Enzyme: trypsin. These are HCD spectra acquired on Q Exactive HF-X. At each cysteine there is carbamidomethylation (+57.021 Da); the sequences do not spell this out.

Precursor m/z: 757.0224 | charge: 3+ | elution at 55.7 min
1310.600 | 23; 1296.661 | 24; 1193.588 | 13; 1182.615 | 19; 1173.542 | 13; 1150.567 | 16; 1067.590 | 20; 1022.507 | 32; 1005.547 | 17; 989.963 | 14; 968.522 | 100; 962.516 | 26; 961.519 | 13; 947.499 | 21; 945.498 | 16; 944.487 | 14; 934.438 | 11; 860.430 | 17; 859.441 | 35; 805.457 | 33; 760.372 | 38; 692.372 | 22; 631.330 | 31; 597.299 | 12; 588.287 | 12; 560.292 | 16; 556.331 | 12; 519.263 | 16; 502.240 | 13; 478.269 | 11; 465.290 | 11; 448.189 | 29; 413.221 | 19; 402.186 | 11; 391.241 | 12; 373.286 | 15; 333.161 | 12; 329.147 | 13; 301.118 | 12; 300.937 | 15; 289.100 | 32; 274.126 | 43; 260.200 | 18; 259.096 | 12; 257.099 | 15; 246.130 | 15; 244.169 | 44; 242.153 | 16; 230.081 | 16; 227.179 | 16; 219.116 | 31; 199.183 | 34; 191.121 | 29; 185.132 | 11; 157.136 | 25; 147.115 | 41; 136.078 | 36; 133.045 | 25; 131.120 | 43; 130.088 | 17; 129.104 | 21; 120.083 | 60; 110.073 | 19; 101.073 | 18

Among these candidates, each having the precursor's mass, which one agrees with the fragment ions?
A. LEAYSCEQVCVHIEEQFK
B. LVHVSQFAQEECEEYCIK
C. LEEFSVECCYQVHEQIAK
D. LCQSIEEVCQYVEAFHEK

Select D (LCQSIEEVCQYVEAFHEK).

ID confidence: 99%
Matched peaks:
mz,ion
147.115,y1
413.221,y3
560.292,y4
631.330,y5
760.372,y6
859.441,y7
1022.507,y8
1150.567,y9
1310.600,y10
934.438,y15^2
274.126,b2
402.186,b3
129.104,y1-H2O
130.088,y1-NH3
989.963,y16-NH3^2
246.130,a2
101.073,imm Q
110.073,imm H
120.083,imm F
133.045,imm C(cam)
136.078,imm Y
Likely also present: FANDVYLDVSFPK, 2+, precursor 757.89. Ions: b2 219.116, y2 244.169, b3 333.161, y3 391.241, b4 448.189, y4 478.269, y6 692.372, y7 805.457, y8 968.522, y9 1067.590, y10 1182.615, y11 1296.661